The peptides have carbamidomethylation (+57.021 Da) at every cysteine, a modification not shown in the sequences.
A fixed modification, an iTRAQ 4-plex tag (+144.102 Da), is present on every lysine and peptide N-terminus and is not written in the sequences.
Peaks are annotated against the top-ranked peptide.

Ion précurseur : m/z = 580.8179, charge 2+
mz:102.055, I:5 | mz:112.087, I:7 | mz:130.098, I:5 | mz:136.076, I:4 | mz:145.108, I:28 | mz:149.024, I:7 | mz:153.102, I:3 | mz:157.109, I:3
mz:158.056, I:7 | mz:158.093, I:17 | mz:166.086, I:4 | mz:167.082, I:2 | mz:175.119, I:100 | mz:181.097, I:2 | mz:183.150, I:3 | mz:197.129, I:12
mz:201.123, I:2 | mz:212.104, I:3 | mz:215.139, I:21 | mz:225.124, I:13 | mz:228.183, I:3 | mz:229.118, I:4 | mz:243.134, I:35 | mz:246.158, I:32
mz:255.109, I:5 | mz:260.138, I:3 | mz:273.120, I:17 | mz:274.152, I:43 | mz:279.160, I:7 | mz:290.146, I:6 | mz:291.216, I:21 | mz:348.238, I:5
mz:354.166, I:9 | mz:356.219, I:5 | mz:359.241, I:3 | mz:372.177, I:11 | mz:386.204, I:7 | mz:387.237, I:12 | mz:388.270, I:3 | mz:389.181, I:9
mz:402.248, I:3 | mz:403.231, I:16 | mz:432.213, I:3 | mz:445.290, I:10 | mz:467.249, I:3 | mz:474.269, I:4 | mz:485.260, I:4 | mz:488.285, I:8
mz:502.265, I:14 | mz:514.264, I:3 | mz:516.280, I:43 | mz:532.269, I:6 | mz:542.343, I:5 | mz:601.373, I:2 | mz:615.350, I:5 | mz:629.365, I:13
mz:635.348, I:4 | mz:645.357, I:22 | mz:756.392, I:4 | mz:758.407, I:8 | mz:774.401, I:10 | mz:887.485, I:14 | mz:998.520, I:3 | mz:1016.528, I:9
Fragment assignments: 175.119: y1, 290.146: y2, 403.231: y3, 532.269: y4, 645.357: y5, 774.401: y6, 887.485: y7, 274.152: b1, 387.237: b2, 516.280: b3, 629.365: b4, 758.407: b5, 157.109: y1-H2O, 158.093: y1-NH3, 273.120: y2-NH3, 386.204: y3-NH3, 514.264: y4-H2O, 756.392: y6-H2O, 246.158: a1, 359.241: a2, 488.285: a3, 601.373: a4, 201.123: internal LD-CO, 215.139: internal LE-CO, 225.124: internal LE-H2O, 229.118: internal LD, 243.134: internal LE, 354.166: internal ELE-H2O, 356.219: internal LEL, 372.177: internal ELE, 485.260: internal LELE, 102.055: immonium E, 112.087: immonium R-NH3, 145.108: whole tag
Plausible peptides:
1. ELELELDR - almost certain
Modified residues: only the fixed ones; Calculated monoisotopic mass: 1159.6207 Da; Matched intensity: 76%; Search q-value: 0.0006; Species: Homo sapiens; Measured neutral mass: 1159.621 Da; Order not shown by the fragments: none

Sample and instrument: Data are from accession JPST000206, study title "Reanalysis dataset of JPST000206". The sample was obtained from Homo sapiens. Recorded for this sample: strain: HCT116; material: cells; extract: IMAC phosphopeptide enrichment; itraq mix: metastatic clone (116, 117) and non-metastatic parent clone (114, 115). Peptides were generated by digestion with trypsin. Instrument | LTQ Orbitrap Velos.